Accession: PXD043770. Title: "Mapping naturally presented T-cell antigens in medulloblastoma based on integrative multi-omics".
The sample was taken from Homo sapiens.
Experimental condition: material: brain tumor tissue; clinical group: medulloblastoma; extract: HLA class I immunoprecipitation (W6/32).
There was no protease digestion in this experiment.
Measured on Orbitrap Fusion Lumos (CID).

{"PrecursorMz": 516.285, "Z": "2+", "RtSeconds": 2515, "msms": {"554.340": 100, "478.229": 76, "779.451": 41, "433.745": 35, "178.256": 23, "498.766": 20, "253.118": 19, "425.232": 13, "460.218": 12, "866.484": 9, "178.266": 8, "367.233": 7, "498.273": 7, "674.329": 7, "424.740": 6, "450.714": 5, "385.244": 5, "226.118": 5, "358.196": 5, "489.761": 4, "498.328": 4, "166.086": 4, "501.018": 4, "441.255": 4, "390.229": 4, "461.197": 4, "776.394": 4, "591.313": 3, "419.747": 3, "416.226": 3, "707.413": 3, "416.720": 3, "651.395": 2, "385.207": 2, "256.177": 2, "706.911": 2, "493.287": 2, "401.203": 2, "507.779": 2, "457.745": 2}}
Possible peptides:
* VRANLPQSF: 99%
Mods: none
Theoretical neutral mass: 1030.5560 Da
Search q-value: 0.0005
Peak identities: y1 at 166.086, internal-PQ at 226.118, y2 at 253.118, b2 at 256.177, b7 2+ at 390.229, b8-H2O 2+ at 424.740, b8-NH3 2+ at 425.232, b8 2+ at 433.745, b4 at 441.255, y8-H2O 2+ at 457.745, y4-H2O at 460.218, y4-NH3 at 461.197, y4 at 478.229, b5 at 554.340, y5 at 591.313, b6 at 651.395, y7 at 776.394, b7 at 779.451, b8 at 866.484